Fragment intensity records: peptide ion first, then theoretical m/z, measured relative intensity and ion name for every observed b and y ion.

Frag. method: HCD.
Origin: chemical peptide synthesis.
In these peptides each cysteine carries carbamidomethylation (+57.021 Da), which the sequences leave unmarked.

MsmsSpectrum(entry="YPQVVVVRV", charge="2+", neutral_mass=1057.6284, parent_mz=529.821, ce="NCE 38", mass=[261.123,274.187,373.256,389.182,448.290,472.324,488.250,571.393,670.461,798.520,895.572], abundance=[11,9,19,8,13,48,2,100,95,76,17], annotation=["b2","y2","y3","b3","y8^2","y4","b4","y5","y6","y7","y8"])

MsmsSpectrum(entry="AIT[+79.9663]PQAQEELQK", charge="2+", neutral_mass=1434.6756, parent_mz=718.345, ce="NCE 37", mass=[147.113,185.128,275.171,366.142,388.255,517.298,535.777,646.341,774.399,845.436,973.495,1070.548], abundance=[36,39,27,35,33,26,45,27,28,100,29,77], annotation=["y1","b2","y2","b3","y3","y4","y9^2","y5","y6","y7","y8","y9"])

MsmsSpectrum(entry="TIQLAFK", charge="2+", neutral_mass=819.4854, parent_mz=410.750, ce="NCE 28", mass=[147.113,215.139,294.181,343.198,360.226,365.218,478.302,606.361,719.445], abundance=[44,26,14,6,7,18,23,100,10], annotation=["y1","b2","y2","b3","y6^2","y3","y4","y5","y6"])